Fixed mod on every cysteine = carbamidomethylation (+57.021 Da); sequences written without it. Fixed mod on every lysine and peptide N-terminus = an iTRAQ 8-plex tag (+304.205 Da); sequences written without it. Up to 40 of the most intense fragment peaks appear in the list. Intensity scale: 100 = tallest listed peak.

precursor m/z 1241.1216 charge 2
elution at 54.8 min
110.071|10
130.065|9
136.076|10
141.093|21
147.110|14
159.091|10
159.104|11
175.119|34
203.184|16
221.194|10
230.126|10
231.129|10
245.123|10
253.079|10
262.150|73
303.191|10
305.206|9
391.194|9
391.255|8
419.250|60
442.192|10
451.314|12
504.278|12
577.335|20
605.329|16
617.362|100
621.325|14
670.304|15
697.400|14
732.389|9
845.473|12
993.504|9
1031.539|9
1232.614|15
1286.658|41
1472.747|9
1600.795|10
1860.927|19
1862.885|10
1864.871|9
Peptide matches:
  NW[Oxidation]PYGAWPASGEIDILESR, 65%
  NWP[Oxidation]YGAWPASGEIDILESR, 10%
The doubt is over which residue is modified.
Labelled peaks under the best match: 617.362 y5+ | 262.150 y2+ | 1286.658 y12+ | 175.119 y1+ | 1860.927 y17+ | 1232.614 precursor-NH3++ | 621.325 b2+ | 845.473 y7+ | 504.278 y4+ | 136.076 imm Y | 245.123 y2-NH3+ | 442.192 int. PASGE | 159.091 imm W | 1600.795 y15+ | 391.194 y3+ | 1864.871 b14+ | 1472.747 y13+ | 1031.539 y9+ | 732.389 y6+

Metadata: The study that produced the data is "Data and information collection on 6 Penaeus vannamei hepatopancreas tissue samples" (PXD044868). The biological material was derived from Penaeus vannamei. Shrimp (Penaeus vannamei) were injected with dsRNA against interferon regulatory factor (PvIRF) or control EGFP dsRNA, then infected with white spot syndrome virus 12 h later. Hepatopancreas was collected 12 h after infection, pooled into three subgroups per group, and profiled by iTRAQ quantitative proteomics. The proteins were cleaved with trypsin. These spectra were measured on Q Exactive HF.